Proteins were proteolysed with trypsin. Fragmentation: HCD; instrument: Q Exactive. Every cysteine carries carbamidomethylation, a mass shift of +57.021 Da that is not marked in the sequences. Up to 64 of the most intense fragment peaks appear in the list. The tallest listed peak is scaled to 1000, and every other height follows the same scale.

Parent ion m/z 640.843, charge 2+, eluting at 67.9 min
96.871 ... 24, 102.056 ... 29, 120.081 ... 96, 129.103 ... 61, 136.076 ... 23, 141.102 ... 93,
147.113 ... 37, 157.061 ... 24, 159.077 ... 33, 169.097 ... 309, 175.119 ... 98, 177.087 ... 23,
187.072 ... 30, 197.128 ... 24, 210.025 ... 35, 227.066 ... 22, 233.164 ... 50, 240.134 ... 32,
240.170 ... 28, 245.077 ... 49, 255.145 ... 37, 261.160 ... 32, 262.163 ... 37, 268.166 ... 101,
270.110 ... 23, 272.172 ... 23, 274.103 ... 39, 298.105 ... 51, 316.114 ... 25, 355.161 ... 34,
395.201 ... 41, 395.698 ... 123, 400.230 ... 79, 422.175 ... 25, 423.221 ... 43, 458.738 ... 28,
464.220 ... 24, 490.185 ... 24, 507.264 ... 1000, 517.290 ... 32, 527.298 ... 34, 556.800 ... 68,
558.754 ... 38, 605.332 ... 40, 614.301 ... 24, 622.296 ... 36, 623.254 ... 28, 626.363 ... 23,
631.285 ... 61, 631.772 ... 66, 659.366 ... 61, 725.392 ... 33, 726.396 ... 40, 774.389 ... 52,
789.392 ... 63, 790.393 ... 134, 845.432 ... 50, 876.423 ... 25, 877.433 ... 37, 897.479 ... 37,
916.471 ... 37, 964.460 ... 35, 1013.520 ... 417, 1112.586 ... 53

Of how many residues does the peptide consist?
The peptide is 13 residues long.

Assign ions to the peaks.
175.12 = y1+ +R, 400.23 = y4+ +PGA, 659.37 = y6+ +MK, 774.39 = y7+ +D, 845.43 = y8+ +A, 423.22 = y8++, 916.47 = y9+ +A, 458.74 = y9++, 1013.52 = y10+ +P, 507.26 = y10++, 1112.59 = y11+ +V, 556.80 = y11++, 169.10 = b2+ +AP, 268.17 = b3+ +V, 141.10 = a2+, 240.17 = a3+, 159.08 = int. AD-CO, 187.07 = int. AD, 197.13 = int. PV, 240.13 = int. PAA, 355.16 = int. PAAD, 614.30 = int. PAADMK

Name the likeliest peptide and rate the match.
APVPAADMKPGAR
Confidence in the match: confident
Not ruled out: n/a

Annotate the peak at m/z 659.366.
At m/z 659.366 the ion is y6+, which denotes the last 6 residues (MKPGAR), charge 1+.

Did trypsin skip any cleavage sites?
No missed cleavages.

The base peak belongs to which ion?
That's y10++ at m/z 507.264, in other words the last 10 residues (PAADMKPGAR), charge 2+.